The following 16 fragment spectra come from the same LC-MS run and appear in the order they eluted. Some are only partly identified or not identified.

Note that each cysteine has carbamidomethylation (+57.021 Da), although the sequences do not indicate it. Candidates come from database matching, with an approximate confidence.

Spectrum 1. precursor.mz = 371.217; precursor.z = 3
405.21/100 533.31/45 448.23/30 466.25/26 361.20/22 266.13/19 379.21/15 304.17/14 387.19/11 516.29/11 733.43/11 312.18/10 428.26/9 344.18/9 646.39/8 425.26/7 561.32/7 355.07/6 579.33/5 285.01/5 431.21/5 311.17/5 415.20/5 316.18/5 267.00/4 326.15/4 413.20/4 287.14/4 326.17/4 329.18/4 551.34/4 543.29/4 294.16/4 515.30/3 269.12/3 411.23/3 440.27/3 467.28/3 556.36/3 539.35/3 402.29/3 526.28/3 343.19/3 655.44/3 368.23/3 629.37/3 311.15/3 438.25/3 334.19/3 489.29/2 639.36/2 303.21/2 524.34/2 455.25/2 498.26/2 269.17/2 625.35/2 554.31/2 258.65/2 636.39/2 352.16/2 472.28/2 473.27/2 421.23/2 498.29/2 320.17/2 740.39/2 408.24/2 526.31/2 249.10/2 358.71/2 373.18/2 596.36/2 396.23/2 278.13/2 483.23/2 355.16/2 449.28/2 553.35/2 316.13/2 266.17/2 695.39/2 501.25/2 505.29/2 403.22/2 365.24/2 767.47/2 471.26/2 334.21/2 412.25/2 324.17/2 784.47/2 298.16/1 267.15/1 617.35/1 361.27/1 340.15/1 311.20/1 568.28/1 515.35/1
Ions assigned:
304.17 → y2 +ER
405.21 → y3 +T
533.31 → y4 +K
646.39 → y5 +L
733.43 → y6 +S
266.13 → b2 +HQ
379.21 → b3 +L
466.25 → b4 +S
579.33 → b5 +L
287.14 → y2-NH3
515.30 → y4-H2O
516.29 → y4-NH3
258.65 → y4-NH3^2
629.37 → y5-NH3
358.71 → y6-NH3^2
249.10 → b2-NH3
361.20 → b3-H2O
448.23 → b4-H2O
561.32 → b5-H2O
396.23 → b7-NH3^2
438.25 → a4
551.34 → a5
311.17 → internal QLS-H2O
329.18 → internal QLS
472.28 → internal LKTE
Leading candidate: HQLSLKTER (confidence 90%)
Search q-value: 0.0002

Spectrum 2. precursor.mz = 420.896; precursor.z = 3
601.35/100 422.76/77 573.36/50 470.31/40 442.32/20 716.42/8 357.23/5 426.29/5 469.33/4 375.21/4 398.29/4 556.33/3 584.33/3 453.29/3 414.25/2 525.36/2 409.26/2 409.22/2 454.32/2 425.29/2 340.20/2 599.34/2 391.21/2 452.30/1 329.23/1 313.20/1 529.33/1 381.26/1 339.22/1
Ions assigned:
409.22 → b4
391.21 → b4-H2O
Leading candidate: HATVVDSFEKK (confidence 60%); alternatively something else (confidence 40%)

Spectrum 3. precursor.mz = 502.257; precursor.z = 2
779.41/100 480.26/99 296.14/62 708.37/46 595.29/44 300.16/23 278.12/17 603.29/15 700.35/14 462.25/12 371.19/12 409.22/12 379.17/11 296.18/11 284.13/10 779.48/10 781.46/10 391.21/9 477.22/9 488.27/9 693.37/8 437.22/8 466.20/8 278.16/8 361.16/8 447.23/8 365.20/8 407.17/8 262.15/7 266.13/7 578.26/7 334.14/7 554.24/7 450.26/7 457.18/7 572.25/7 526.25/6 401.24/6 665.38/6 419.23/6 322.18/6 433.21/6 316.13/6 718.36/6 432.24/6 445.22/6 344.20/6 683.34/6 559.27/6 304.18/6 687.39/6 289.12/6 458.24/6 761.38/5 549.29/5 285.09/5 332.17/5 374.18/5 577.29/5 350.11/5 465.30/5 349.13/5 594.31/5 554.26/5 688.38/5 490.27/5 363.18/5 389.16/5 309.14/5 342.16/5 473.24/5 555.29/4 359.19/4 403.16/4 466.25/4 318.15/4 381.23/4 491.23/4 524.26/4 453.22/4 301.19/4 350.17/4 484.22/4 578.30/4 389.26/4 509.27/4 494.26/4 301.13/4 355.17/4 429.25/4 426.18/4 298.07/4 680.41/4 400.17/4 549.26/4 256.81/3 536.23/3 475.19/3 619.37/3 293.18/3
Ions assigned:
262.15 → y2 +SR
480.26 → y4 +AF
708.37 → y6 +ID
779.41 → y7 +A
296.14 → b3 +SHA
409.22 → b4 +I
595.29 → b6 +DA
462.25 → y4-H2O
578.26 → y5-NH3
278.12 → b3-H2O
381.23 → a4
300.16 → internal AID
334.14 → internal DAF
371.19 → internal AIDA
437.22 → internal HAID
447.23 → internal IDAF
Leading candidate: SHAIDAFSR (confidence 99%)
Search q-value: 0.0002

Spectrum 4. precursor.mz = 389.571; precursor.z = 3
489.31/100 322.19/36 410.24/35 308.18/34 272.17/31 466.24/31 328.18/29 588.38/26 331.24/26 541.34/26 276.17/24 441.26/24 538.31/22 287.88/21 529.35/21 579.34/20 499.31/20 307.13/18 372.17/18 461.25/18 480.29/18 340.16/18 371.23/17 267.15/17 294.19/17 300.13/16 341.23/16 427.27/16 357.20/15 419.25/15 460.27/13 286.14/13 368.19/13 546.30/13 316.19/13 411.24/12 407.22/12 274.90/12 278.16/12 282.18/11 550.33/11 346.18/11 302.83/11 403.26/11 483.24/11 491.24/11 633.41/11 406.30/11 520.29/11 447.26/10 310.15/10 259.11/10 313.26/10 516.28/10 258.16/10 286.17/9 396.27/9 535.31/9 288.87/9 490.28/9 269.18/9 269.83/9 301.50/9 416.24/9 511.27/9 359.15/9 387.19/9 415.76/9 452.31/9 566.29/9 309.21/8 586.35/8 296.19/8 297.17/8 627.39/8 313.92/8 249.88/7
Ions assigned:
331.24 → y3 +LAK
489.31 → y5 +SA
588.38 → y6 +V
466.24 → b4
579.34 → b5 +L
Leading candidate: HKEALVSALAK (confidence 90%)
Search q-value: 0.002

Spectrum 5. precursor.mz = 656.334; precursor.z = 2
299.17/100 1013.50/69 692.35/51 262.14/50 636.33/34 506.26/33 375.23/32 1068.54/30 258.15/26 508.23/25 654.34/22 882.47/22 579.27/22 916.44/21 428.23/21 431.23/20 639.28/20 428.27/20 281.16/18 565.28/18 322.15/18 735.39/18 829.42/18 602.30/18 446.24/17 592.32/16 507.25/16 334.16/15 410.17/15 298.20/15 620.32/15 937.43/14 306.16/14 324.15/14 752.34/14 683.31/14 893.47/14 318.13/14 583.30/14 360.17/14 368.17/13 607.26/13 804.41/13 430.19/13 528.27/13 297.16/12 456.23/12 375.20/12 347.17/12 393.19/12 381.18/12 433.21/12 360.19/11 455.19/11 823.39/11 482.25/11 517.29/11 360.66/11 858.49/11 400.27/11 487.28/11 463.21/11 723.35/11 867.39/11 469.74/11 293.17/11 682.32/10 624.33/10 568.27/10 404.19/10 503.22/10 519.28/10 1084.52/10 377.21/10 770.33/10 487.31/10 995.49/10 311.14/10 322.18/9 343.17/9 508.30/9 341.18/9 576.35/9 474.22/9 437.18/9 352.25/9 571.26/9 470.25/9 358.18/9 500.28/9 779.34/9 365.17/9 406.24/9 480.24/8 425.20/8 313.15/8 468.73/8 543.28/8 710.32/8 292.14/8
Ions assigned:
262.14 → y2 +DK
375.23 → y3 +L
506.26 → y4 +M
692.35 → y5 +W
916.44 → y7 +SH
1013.50 → y8 +P
507.25 → y8^2
1084.52 → y9 +A
299.17 → b3 +LNA
620.32 → b6 +PSH
937.43 → b8 +WM
995.49 → y8-H2O
281.16 → b3-H2O
602.30 → b6-H2O
592.32 → a6
322.15 → internal PSH
508.23 → internal PSHW
568.27 → internal HWML
639.28 → internal PSHWM
Leading candidate: LNAPSHWMLDK (confidence 99%)
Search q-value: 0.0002
Protein: 40S ribosomal protein S4 (F2DIR3)
Position in protein: 12-22

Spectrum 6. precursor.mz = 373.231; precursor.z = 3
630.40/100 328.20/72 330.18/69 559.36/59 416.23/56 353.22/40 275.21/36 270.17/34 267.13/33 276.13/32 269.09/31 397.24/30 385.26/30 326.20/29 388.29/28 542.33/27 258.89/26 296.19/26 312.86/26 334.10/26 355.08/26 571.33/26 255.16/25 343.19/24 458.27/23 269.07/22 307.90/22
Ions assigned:
275.21 → y2 +KK
388.29 → y3 +L
559.36 → y5 +GN
630.40 → y6 +A
542.33 → y5-NH3
276.13 → internal FAG
Leading candidate: LNLFAGNLKK (confidence 90%)
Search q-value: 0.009

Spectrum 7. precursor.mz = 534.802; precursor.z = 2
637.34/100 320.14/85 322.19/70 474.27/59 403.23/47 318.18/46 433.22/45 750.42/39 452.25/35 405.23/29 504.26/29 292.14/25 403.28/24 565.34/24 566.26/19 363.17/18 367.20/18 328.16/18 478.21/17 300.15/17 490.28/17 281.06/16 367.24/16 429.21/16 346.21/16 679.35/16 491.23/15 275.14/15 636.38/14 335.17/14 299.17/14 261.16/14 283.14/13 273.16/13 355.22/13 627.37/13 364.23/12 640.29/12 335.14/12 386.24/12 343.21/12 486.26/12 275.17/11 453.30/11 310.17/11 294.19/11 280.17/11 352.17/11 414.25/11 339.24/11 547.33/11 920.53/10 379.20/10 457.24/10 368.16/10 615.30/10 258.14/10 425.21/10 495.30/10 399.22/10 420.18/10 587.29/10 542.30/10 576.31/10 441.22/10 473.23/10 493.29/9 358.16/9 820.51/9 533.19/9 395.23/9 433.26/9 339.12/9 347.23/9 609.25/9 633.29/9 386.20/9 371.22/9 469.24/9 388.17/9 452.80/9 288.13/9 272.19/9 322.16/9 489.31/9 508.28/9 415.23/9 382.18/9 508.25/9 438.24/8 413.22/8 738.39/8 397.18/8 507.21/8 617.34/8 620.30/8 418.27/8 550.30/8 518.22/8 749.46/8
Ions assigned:
275.17 → y2 +QK
346.21 → y3 +A
403.23 → y4 +G
474.27 → y5 +A
637.34 → y6 +Y
750.42 → y7 +I
920.53 → y9 +GL
318.18 → b3 +FGL
258.14 → y2-NH3
386.20 → y4-NH3
457.24 → y5-NH3
620.30 → y6-NH3
367.20 → y7-NH3^2
452.25 → y9-NH3^2
328.16 → internal AGAQ
363.17 → internal YAGA
Leading candidate: FGLIYAGAQK via the M+1 peak (confidence 90%)
Likely also present: (pyro)-QHALAIGFTK (2+, m/z 534.80): b3 320.14, b4 433.22, b5 504.26, y5 565.34, b6 617.34, y6 636.38, y7 749.46, y8 820.51

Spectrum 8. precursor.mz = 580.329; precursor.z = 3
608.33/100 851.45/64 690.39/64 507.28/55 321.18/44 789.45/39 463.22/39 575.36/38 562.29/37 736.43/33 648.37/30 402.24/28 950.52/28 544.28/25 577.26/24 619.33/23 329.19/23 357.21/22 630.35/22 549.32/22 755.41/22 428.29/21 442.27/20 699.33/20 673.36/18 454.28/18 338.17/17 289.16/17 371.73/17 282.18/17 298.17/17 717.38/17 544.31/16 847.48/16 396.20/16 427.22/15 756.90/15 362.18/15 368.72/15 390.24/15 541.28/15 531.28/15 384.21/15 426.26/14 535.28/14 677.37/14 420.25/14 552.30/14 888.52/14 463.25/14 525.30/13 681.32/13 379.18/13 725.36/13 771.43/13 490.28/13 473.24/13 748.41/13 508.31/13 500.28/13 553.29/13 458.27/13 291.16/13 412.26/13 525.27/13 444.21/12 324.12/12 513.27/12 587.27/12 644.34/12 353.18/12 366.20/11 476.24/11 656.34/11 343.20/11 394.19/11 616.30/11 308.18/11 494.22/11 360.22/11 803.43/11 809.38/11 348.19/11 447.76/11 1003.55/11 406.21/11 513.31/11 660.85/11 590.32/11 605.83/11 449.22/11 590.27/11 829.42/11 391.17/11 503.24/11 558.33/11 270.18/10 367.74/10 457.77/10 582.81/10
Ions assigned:
321.18 → y3 +SSK
420.25 → y4 +V
507.28 → y5 +S
608.33 → y6 +T
736.43 → y7 +K
368.72 → y7^2
851.45 → y8 +D
950.52 → y9 +V
525.30 → y10^2 +V
582.81 → y11^2 +D
656.34 → y12^2 +F
428.29 → b4
575.36 → b5 +F
690.39 → b6 +D
789.45 → b7 +V
888.52 → b8 +V
1003.55 → b9 +D
590.32 → y6-H2O
298.17 → b3-NH3
558.33 → b5-NH3
673.36 → b6-NH3
343.20 → internal VDK
348.19 → internal SLF
362.18 → internal FDV
463.22 → internal SLFD
Leading candidate: KVSLFDVVDKTSVSSK (confidence 99%)
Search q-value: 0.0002
Protein: RNA helicase (LOC123448799, A0A8I6XQD1)
Position in protein: 8-23

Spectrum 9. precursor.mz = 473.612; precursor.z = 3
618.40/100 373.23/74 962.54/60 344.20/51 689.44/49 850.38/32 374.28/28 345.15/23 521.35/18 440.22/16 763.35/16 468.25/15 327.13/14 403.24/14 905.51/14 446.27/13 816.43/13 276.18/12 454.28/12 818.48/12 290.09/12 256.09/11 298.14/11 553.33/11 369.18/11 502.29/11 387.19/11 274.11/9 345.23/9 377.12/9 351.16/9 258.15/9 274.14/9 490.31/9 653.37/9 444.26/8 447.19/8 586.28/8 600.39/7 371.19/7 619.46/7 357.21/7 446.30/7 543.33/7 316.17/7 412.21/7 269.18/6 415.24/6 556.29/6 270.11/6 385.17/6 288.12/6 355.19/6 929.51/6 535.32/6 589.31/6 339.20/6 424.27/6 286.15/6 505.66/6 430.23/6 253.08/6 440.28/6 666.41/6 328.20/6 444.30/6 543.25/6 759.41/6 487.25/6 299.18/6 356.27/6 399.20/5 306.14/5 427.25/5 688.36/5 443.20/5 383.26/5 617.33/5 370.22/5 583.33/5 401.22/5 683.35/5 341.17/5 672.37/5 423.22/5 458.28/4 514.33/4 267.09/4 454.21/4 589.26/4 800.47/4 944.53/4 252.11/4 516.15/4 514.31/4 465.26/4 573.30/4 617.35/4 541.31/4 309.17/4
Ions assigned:
374.28 → y3 +KVK
521.35 → y4 +F
618.40 → y5 +P
689.44 → y6 +A
818.48 → y7 +E
905.51 → y8 +S
962.54 → y9 +G
344.20 → b3 +MLV
514.31 → b5 +IG
356.27 → y3-H2O
800.47 → y7-H2O
444.26 → y8-H2O^2
944.53 → y9-H2O
583.33 → b6-H2O
256.09 → internal GSE-H2O
258.15 → internal IGS
274.11 → internal GSE
288.12 → internal SEA
298.14 → internal EAP
316.17 → internal APF
357.21 → internal VIGS
373.23 → internal PFK
385.17 → internal SEAP
387.19 → internal IGSE
Leading candidate: MLVIGSEAPFKVK (confidence 99%)
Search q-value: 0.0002
Protein: Elongation factor 1-gamma 2 (LOC123411776, M0WF40)
Position in protein: 339-351

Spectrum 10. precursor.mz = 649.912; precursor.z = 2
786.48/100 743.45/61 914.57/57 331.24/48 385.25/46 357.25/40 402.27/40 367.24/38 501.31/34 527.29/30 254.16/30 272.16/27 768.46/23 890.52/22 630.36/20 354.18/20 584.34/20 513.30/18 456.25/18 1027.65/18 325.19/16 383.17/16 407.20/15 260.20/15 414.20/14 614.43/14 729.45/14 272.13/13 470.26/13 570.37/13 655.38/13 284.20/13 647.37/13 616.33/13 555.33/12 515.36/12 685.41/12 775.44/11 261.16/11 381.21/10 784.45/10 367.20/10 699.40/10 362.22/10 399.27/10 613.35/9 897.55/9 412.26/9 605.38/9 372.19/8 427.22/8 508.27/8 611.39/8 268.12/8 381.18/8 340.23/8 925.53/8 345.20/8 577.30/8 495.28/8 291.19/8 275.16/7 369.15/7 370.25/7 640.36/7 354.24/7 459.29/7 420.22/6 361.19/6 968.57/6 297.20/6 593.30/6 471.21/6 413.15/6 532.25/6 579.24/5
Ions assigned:
260.20 → y2 +LK
331.24 → y3 +A
402.27 → y4 +A
515.36 → y5 +L
614.43 → y6 +V
729.45 → y7 +D
786.48 → y8 +G
914.57 → y9 +K
1027.65 → y10 +L
272.16 → b3 +GTL
385.25 → b4 +L
570.37 → b6 +KG
784.45 → b8 +DV
897.55 → b9 +L
768.46 → y8-H2O
367.24 → b4-H2O
357.25 → a4
284.20 → internal VLA
Leading candidate: GTLLKGDVLAALK (confidence 99%)
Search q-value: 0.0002
Protein: Dihydrolipoamide acetyltransferase component of pyruvate dehydrogenase complex (LOC123407015, A0A8I6YFN2)
Position in protein: 243-255

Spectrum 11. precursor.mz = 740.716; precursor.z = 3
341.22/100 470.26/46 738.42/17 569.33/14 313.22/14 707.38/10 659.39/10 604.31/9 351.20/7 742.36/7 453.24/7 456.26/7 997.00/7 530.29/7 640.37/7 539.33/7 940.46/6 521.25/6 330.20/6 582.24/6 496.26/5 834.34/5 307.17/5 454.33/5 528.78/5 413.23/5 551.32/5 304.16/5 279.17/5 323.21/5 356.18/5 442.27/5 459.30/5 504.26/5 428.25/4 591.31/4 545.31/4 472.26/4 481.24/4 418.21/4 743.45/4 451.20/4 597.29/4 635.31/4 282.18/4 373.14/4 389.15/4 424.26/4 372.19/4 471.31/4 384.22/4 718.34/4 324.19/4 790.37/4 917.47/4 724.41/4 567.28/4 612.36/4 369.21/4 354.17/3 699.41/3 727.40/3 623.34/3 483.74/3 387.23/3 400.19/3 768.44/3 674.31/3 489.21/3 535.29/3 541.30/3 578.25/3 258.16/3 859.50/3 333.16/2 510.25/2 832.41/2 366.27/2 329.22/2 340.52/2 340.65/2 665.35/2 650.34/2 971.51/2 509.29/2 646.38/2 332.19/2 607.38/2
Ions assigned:
304.16 → y2 +ER
418.21 → y3 +N
659.39 → y5 +KL
330.20 → y5^2
940.46 → y15^2
997.00 → y16^2 +I
341.22 → b3 +NLI
470.26 → b4 +E
569.33 → b5 +V
640.37 → b6 +A
323.21 → b3-H2O
324.19 → b3-NH3
453.24 → b4-NH3
551.32 → b5-H2O
623.34 → b6-NH3
313.22 → a3
442.27 → a4
373.14 → internal EQD
Leading candidate: NLIEVAEQDYEKEKLNER (confidence 90%)
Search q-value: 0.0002
Protein: RuBisCO large subunit-binding protein subunit beta, chloroplastic (LOC123413142, A0A8I6YA55)
Position in protein: 403-420

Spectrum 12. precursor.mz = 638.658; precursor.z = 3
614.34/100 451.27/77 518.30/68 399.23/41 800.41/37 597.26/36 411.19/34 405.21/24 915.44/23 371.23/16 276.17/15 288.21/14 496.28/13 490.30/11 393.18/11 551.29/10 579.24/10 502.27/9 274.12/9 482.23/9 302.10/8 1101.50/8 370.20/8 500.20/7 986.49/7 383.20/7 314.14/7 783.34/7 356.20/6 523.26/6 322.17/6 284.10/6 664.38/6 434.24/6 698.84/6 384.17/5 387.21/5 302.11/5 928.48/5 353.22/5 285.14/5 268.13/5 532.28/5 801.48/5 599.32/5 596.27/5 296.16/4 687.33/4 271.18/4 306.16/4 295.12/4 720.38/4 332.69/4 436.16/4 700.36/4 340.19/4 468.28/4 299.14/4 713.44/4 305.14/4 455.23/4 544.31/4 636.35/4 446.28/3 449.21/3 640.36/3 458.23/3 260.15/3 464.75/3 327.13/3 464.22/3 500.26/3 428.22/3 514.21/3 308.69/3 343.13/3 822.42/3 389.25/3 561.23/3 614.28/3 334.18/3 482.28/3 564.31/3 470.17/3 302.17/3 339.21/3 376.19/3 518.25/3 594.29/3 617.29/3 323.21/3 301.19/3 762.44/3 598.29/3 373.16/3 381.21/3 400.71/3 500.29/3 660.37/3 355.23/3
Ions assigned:
288.21 → y2 +IR
451.27 → y3 +Y
614.34 → y4 +Y
800.41 → y5 +W
400.71 → y5^2
915.44 → y6 +D
458.23 → y6^2
986.49 → y7 +A
1101.50 → y8 +D
698.84 → y11^2 +PPT
276.17 → b2 +FK
405.21 → b3 +E
518.30 → b4 +L
928.48 → b8
464.75 → b8^2
500.26 → b9^2 +A
271.18 → y2-NH3
434.24 → y3-NH3
387.21 → b3-H2O
500.29 → b4-H2O
490.30 → a4
274.12 → internal DW-CO
296.16 → internal PPT
302.10 → internal DAD
302.11 → internal DW
314.14 → internal PTD
340.19 → internal ELP
371.23 → internal KEL
411.19 → internal PPTD
468.28 → internal KELP
482.23 → internal PPTDA
500.20 → internal PTDAD
597.26 → internal PPTDAD
Leading candidate: FKELPPTDADWYYIR (confidence 99%)
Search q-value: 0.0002
Protein: Predicted protein (F2E598)
Position in protein: 55-69

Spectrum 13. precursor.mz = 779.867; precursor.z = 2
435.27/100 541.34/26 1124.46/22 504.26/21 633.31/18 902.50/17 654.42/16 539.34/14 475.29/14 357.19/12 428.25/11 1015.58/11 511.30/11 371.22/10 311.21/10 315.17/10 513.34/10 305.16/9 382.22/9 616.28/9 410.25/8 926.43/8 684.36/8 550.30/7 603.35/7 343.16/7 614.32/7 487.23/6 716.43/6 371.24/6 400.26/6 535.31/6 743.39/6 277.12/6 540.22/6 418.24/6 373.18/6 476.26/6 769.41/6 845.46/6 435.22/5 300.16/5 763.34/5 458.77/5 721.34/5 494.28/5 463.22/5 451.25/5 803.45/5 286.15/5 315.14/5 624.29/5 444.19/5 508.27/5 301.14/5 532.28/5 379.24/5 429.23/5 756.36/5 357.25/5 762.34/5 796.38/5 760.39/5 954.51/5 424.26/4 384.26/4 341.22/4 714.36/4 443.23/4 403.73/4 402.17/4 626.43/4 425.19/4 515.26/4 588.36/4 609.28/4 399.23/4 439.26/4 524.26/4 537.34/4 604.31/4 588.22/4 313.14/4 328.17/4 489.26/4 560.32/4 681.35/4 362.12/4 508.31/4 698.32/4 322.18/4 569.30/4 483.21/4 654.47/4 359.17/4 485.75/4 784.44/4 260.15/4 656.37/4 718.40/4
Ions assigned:
322.18 → y2 +FR
435.27 → y3 +L
550.30 → y4 +D
681.35 → y5 +M
926.43 → y7 +MN
504.26 → b4
633.31 → b5 +E
1124.46 → b9
305.16 → y2-NH3
418.24 → y3-NH3
532.28 → y4-H2O
487.23 → b4-NH3
616.28 → b5-NH3
Leading candidate: ARFEEMNMDLFR (confidence 99%)
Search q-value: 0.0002

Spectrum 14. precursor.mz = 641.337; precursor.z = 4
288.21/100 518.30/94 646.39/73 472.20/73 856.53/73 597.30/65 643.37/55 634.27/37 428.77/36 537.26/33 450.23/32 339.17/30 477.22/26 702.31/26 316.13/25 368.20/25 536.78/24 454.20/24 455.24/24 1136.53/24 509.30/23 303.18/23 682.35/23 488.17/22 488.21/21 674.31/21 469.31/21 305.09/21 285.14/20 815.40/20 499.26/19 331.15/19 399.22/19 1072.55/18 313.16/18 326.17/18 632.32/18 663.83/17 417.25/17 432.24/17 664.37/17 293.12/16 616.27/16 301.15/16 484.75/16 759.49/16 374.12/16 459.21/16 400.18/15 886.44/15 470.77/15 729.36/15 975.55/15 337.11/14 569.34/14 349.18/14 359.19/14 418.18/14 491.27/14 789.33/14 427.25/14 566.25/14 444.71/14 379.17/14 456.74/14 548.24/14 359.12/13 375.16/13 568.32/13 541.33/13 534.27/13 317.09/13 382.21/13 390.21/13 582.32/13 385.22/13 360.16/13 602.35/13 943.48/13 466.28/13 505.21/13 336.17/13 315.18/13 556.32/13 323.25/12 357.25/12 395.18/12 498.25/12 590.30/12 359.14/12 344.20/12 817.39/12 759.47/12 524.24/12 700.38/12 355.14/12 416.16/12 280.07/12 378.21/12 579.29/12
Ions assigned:
288.21 → y2 +LR
417.25 → y3 +E
518.30 → y4 +T
646.39 → y5 +K
759.47 → y6 +L
856.53 → y7 +P
428.77 → y7^2
664.37 → y12^2
444.71 → b8^2
682.35 → b19^3
416.16 → b4-H2O
305.09 → internal SCG
331.15 → internal CGL
418.18 → internal SCGL
455.24 → internal GLFH
472.20 → internal PSATD
Leading candidate: VSSCGLFHIAYPSATDPLKTELR (confidence 90%)
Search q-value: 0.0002
Protein: Phosphatase PP2A regulatory subunit A/Splicing factor 3B subunit 1-like HEAT repeat domain-containing protein (LOC123398603, A0A8I7BEB2)
Position in protein: 143-165

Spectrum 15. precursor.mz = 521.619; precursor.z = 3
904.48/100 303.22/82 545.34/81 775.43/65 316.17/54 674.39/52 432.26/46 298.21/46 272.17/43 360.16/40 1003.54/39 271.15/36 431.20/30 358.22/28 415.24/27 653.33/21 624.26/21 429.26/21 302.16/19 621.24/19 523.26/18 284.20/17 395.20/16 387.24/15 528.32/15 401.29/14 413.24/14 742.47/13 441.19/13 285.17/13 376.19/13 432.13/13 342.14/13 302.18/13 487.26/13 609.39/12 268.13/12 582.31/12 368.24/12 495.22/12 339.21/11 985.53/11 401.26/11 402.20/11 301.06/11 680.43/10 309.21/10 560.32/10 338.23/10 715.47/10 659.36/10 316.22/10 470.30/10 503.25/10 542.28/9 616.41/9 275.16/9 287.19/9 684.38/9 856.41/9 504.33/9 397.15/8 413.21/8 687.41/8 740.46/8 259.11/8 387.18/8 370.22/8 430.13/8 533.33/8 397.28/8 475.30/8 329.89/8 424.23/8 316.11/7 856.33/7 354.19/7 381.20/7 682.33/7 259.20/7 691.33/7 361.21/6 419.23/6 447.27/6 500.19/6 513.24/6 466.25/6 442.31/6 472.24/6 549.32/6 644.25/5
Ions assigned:
303.22 → y2 +KR
432.26 → y3 +E
545.34 → y4 +L
674.39 → y5 +E
775.43 → y6 +T
904.48 → y7 +E
1003.54 → y8 +V
358.22 → b3 +MLI
429.26 → b4 +A
659.36 → b6 +MV
528.32 → y4-NH3
985.53 → y8-H2O
542.28 → b5-H2O
298.21 → internal LIA
316.17 → internal IAM
360.16 → internal MVE
415.24 → internal IAMV
431.20 → internal AMVE
Leading candidate: MLIAMVETELEKR (confidence 99%)
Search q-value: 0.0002

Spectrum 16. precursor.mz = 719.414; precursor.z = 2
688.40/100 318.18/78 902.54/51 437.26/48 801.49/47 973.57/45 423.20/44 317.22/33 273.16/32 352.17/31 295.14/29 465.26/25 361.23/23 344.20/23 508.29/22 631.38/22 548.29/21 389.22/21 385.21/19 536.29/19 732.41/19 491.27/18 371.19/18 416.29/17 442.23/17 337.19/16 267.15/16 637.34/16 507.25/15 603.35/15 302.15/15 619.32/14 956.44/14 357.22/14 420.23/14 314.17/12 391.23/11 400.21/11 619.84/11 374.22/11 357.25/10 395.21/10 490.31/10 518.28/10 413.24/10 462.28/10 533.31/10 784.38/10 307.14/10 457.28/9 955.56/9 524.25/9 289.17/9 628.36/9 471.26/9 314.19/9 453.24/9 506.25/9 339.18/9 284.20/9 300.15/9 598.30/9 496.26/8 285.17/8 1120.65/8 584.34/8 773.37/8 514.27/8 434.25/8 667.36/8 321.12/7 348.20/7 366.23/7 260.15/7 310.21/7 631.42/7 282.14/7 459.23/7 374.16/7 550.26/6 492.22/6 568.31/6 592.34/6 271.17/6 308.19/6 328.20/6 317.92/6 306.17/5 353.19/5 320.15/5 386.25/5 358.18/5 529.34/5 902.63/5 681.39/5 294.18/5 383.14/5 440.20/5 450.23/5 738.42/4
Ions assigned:
317.22 → y3 +VAK
416.29 → y4 +V
631.38 → y6 +NT
688.40 → y7 +G
801.49 → y8 +L
902.54 → y9 +T
973.57 → y10 +A
1120.65 → y11 +F
318.18 → b3 +LGF
465.26 → b4 +F
536.29 → b5 +A
637.34 → b6 +T
955.56 → y10-H2O
518.28 → b5-H2O
619.32 → b6-H2O
732.41 → b7-H2O
437.26 → a4
508.29 → a5
352.17 → internal GFF
423.20 → internal GFFA
Leading candidate: LGFFATLGNTVVAK (confidence 99%)
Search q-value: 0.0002
Protein: Structural maintenance of chromosomes protein (LOC123443704, A0A8I7B1A4)
Position in protein: 648-661
Likely also present: IAEAVGDWFFER (2+, m/z 720.36): b3 314.17, b4 385.21, y4 598.30, y5 784.38

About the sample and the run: Biological source: Hordeum vulgare. Formaldehyde-fixed flow-sorted chromosomes were decrosslinked by heat, DNA digested by nuclease, proteins digested with trypsin in-gel or in-solution, peptides fractionated by SCX or reversed-phase microgradient, then nanoLC-MS/MS on a maXis UHR-Q-TOF, top-5 data-dependent CID. Protease used: trypsin. These spectra were measured on maXis.